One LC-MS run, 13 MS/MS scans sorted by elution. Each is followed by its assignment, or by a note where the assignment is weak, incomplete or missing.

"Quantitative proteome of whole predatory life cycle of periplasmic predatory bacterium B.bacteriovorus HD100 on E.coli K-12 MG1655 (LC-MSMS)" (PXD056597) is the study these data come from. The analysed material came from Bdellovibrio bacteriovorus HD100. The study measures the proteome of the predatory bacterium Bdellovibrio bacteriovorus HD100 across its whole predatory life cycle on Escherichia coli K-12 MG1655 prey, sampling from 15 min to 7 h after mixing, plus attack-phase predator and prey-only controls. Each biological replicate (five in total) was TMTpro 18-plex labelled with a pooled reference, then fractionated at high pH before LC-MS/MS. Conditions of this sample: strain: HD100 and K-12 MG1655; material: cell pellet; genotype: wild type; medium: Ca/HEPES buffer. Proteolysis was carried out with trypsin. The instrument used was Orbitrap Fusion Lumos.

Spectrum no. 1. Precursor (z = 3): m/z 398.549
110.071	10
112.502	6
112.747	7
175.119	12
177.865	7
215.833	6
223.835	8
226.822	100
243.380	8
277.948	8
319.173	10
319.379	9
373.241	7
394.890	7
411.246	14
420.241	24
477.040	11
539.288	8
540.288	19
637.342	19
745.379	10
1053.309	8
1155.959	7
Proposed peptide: [+304.2071]-DHPEVHR
Match confidence: 0.95
Lower-ranked matches: nothing close
Peak annotations:
110.071  Imm-H
175.119  y_1
319.173  y_5(2+)
411.246  y_3
420.241  b_1
539.288  b_2-H2O
540.288  y_4
637.342  y_5

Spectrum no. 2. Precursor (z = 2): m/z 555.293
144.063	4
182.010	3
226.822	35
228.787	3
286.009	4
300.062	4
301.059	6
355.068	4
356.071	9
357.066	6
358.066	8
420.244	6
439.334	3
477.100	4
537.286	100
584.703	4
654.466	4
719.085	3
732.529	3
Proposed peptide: no reliable match

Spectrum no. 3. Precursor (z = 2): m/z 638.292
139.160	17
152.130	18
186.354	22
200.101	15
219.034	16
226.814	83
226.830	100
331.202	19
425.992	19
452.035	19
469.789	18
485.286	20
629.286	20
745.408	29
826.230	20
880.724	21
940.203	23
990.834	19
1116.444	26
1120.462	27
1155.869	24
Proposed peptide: no reliable match

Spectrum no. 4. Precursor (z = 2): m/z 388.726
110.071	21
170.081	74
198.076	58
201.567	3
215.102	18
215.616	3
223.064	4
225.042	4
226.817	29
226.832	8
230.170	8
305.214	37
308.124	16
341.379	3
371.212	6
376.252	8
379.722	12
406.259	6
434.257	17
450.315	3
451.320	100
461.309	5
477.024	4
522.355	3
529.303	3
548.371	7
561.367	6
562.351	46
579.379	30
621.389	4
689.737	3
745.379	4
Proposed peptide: no reliable match

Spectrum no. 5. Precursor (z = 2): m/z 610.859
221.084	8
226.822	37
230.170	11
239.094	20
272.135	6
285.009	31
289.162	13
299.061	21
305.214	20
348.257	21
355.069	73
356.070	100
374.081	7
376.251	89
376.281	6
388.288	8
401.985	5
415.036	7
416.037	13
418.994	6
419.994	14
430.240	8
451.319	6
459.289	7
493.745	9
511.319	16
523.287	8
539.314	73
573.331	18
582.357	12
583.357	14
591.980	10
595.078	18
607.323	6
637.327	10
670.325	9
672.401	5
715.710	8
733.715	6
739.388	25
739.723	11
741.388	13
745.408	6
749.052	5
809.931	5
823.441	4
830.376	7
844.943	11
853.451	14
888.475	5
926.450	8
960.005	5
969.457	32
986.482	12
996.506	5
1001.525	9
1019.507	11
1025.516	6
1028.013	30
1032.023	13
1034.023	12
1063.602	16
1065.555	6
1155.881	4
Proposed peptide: unknown

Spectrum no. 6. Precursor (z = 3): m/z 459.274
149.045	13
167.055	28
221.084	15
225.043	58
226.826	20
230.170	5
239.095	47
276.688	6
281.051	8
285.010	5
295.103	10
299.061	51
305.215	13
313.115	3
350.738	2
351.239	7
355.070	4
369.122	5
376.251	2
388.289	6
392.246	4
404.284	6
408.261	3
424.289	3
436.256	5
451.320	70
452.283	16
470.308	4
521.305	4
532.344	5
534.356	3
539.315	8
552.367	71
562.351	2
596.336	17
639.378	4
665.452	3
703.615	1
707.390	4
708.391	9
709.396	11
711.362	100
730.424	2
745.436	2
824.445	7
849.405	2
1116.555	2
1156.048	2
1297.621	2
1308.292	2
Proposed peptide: [+304.2071]-FSGDITK[+304.2071]
Match confidence: 0.99
Lower-ranked matches: nothing close
Peak annotations:
276.688  y_2(2+)
305.215  tag ion
424.289  a_1
451.320  y_1
452.283  b_1
521.305  b_2-H2O
534.356  y_2-H2O
539.315  b_2
552.367  y_2
596.336  b_3
665.452  y_3
711.362  b_4
824.445  b_5

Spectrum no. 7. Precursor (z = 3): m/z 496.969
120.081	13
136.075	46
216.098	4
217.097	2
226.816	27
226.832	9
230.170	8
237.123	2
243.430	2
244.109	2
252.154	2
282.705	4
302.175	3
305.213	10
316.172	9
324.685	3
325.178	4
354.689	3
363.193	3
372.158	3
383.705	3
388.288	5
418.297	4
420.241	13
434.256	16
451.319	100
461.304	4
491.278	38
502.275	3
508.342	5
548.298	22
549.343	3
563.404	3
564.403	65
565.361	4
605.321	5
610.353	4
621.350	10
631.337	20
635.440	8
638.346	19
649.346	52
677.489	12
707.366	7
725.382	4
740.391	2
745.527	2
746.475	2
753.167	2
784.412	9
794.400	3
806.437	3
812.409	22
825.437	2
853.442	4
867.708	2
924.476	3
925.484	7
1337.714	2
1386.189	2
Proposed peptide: [+304.2071]-ENTYLLK[+304.2071]
Match confidence: 0.98
Lower-ranked matches: nothing close
Peak annotations:
136.075  Imm-Y
216.098  int NT
282.705  y_2(2+)
305.213  tag ion
434.256  b_1
451.319  y_1
548.298  b_2
564.403  y_2
621.350  a_3
631.337  b_3-H2O
649.346  b_3
677.489  y_3
784.412  a_4
794.400  b_4-H2O
812.409  b_4

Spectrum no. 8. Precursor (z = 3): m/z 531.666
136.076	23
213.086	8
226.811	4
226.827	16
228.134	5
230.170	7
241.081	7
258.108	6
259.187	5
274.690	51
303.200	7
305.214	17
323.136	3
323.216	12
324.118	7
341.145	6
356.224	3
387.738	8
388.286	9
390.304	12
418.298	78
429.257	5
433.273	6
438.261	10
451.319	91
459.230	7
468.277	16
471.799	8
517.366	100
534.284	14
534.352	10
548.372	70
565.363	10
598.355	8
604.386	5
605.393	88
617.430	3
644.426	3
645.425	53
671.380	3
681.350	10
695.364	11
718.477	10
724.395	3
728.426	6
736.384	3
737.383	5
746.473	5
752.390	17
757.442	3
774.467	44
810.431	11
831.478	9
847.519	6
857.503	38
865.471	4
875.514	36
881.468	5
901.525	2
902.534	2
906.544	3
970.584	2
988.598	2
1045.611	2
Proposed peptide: [+304.2071]-IVQETIGPK[+304.2071]
Match confidence: 0.99
Lower-ranked matches: nothing close
Peak annotations:
228.134  int VQ
258.108  int QE
274.690  y_2(2+)
303.200  y_3(2+)
305.214  tag ion
390.304  a_1
418.298  b_1
451.319  y_1
517.366  b_2
548.372  y_2
605.393  y_3
617.430  a_3
645.425  b_3
718.477  y_4
746.473  a_4
757.442  b_4-NH3
774.467  b_4
847.519  a_5
857.503  b_5-H2O
875.514  b_5
970.584  b_6-H2O
988.598  b_6
1045.611  b_7

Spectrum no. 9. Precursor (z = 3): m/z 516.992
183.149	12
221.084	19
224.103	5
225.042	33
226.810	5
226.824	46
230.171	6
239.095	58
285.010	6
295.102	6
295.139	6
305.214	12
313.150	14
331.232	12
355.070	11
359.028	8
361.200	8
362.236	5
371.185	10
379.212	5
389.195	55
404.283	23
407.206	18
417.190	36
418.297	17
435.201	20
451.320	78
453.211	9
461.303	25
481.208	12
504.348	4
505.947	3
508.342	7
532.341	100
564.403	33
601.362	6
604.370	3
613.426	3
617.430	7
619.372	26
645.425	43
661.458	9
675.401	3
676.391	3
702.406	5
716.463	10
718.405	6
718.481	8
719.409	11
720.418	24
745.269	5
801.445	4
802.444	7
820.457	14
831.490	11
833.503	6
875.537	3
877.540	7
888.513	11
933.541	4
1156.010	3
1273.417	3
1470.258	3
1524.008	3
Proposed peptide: none found

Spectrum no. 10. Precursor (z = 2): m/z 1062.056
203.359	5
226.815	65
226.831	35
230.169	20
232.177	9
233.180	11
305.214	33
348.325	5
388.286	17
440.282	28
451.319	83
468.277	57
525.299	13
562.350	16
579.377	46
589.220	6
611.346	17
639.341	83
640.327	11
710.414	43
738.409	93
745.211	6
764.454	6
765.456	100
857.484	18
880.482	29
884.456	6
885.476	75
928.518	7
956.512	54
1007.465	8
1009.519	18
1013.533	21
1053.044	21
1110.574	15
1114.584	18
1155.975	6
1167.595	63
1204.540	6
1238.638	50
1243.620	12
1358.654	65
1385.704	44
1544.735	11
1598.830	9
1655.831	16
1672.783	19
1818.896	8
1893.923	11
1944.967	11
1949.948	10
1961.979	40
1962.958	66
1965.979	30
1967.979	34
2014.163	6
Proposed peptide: [+304.2071]-YGNVFAGTEDWQK[+304.2071]
Match confidence: 0.99
Lower-ranked matches: nothing close
Peak annotations:
305.214  tag ion
440.282  a_1
451.319  y_1
468.277  b_1
525.299  b_2
562.350  y_2-NH3
579.377  y_2
611.346  a_3
639.341  b_3
710.414  a_4
738.409  b_4
765.456  y_3
857.484  a_5
880.482  y_4
885.476  b_5
928.518  a_6
956.512  b_6
1009.519  y_5
1013.533  b_7
1053.044  precursor-H2O(2+)
1110.574  y_6
1114.584  b_8
1167.595  y_7
1238.638  y_8
1243.620  b_9
1358.654  b_10
1385.704  y_9
1544.735  b_11
1655.831  y_12
1672.783  b_12

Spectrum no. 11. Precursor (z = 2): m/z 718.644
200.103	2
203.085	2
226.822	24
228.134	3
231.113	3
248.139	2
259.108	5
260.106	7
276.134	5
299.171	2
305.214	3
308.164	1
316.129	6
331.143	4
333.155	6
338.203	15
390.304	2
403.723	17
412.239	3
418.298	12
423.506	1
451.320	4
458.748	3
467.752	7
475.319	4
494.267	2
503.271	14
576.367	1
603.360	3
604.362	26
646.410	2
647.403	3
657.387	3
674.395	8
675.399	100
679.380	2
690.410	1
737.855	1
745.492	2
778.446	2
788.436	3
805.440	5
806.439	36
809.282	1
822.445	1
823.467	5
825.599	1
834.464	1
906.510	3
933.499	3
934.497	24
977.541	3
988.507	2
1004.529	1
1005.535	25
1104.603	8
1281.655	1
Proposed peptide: not identified

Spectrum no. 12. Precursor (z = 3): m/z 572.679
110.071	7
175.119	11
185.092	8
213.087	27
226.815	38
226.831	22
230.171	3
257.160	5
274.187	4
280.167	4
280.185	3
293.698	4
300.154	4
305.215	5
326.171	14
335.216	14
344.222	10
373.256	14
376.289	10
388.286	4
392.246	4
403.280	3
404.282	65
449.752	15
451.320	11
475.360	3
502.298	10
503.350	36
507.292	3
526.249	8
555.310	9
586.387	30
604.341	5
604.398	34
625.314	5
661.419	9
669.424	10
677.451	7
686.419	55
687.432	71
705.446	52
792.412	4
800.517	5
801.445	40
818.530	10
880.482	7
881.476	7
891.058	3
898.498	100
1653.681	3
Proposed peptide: [+304.2071]-VVTTLPDIAEVVR
Match confidence: 0.99
Lower-ranked matches: nothing close
Peak annotations:
175.119  y_1
185.092  int PD-CO
213.087  int PD
257.160  y_2-NH3
274.187  y_2
300.154  int DIA
305.215  tag ion
326.171  int LPD
373.256  y_3
376.289  a_1
404.282  b_1
449.752  y_8(2+)
475.360  a_2
502.298  y_4
503.350  b_2
526.249  int PDIAE
586.387  b_3-H2O
604.398  b_3
625.314  int PDIAEV
677.451  a_4
686.419  y_6
687.432  b_4-H2O
705.446  b_4
800.517  b_5-H2O
801.445  y_7
818.530  b_5
880.482  y_8-H2O
881.476  y_8-NH3
898.498  y_8

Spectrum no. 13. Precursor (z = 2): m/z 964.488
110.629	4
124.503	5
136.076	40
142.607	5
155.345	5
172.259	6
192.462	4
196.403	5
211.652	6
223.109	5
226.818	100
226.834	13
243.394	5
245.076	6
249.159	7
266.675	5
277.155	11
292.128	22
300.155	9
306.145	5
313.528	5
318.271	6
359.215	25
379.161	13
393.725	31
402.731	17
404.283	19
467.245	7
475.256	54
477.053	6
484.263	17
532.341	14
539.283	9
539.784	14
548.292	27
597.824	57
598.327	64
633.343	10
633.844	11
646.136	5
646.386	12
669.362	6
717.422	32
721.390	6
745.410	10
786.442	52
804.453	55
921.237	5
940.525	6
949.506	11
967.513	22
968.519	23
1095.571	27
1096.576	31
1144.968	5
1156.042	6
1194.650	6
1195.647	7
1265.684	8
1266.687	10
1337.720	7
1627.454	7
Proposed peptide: no reliable match